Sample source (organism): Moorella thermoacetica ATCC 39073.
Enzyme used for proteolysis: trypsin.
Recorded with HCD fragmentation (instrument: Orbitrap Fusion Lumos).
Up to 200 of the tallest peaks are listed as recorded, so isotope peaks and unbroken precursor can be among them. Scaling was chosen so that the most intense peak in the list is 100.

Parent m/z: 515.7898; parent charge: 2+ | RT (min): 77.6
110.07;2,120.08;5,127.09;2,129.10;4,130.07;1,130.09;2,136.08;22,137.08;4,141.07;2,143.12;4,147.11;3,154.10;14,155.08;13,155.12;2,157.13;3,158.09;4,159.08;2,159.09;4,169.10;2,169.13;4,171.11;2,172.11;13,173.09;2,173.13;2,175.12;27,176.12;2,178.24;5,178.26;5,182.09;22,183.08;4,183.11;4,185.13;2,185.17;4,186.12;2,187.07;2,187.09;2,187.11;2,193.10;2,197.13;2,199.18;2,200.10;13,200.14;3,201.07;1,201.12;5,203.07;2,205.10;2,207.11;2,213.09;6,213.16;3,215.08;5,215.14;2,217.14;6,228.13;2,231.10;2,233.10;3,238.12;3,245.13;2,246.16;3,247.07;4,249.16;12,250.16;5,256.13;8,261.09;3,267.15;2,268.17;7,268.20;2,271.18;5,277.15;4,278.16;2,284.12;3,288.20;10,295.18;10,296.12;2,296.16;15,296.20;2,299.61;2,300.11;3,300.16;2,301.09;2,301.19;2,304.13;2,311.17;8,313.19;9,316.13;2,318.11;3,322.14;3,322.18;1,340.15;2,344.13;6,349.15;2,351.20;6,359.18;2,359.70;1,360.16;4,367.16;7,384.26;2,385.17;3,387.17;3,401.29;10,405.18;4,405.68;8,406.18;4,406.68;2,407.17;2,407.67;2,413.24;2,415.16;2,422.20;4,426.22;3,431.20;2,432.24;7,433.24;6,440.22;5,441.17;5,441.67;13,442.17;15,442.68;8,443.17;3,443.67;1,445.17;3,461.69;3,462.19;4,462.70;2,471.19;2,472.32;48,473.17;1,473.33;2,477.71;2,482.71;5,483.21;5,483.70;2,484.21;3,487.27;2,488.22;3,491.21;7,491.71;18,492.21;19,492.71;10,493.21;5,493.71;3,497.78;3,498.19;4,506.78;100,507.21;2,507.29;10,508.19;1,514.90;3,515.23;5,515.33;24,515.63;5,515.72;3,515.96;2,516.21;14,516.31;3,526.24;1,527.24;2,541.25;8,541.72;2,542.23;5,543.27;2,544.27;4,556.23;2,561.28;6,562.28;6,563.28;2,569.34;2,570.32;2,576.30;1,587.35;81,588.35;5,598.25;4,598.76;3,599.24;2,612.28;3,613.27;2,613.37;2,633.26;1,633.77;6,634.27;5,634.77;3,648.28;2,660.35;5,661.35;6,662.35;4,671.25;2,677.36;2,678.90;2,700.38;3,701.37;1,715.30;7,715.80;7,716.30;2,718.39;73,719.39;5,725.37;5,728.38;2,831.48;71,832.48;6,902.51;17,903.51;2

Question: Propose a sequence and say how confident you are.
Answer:
  QALMDALLR [99%]

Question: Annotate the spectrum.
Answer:
parent-H2O^2	506.78
y5	587.35
y6	718.39
y7	831.48
y4	472.32
y1	175.12
b2-H2O	182.09
y8	902.51
b3-NH3	296.16
a2	172.11
b2	200.10
parent-H2O^2 M+1	507.29
y3	401.29
y2	288.20
b3-H2O	295.18
b3	313.19
b5-H2O	541.25
y7 M+1	832.48
int. LM-CO	217.14
y2-NH3	271.18
y6 M+1	719.39
b7-H2O	725.37
y5 M+1	588.35
b5-NH3	542.23
b2-NH3	183.08
int. MD	247.07
int. LMD	360.16
y1-NH3	158.09
int. MDA	318.11
b6-H2O	612.28
int. AL-CO	157.13
y6-H2O	700.38
b4-H2O	426.22
int. LM	245.13
y4 M+1	473.33
int. ALMD	431.20
int. DAL	300.16
int. AL	185.13
y5-H2O	569.34
int. DA-CO	159.08
b6-NH3	613.27
int. DA	187.07
y3-NH3	384.26
y5-NH3	570.32
y1 M+1	176.12
y8 M+1	903.51
int. DALL	413.24
y6-NH3	701.37
y6^2	359.70

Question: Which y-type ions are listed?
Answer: y1, y2, y3, y4, y5, y6, y7 and y8.

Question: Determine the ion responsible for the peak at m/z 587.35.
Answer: Assignment for m/z 587.35: y5, i.e. the last 5 residues (DALLR), charge 1+.

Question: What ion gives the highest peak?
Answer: The ion parent-H2O^2 accounts for m/z 506.78: the whole peptide after loss of water.

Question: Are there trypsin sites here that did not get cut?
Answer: No, none.